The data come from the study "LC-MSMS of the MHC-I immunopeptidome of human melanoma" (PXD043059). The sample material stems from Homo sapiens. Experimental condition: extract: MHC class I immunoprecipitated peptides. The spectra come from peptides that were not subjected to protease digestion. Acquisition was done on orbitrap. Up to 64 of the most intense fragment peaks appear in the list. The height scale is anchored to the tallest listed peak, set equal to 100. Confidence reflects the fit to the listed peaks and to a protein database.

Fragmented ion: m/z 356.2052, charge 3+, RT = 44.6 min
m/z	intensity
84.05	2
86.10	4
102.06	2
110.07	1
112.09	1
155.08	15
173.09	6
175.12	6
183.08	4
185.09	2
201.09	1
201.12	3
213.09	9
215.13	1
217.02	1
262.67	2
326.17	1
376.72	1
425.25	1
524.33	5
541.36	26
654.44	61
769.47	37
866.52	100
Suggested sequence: EAPDIPLRR, probability 99%
Elemental formula: C46H79N15O14
Calculated mass: 1065.5931 Da
Intensity explained: 93%
Source protein: Spatacsin (SPG11, Q96JI7)
Residues: 1944-1952
Protein's organism: Homo sapiens
Neutral mass: 1065.594 Da
Peak assignments: 175.12: y1; 541.36: y4; 654.44: y5; 769.47: y6; 866.52: y7; 201.09: b2; 524.33: y4-NH3; 262.67: y4-NH3++; 376.72: y6-NH3++; 425.25: y7-NH3++; 183.08: b2-H2O; 102.06: a1; 173.09: a2; 185.09: int(PD-CO); 213.09: int(PD); 326.17: int(PDI); 84.05: E-H2O immonium; 86.10: L/I immonium; 112.09: R-NH3 immonium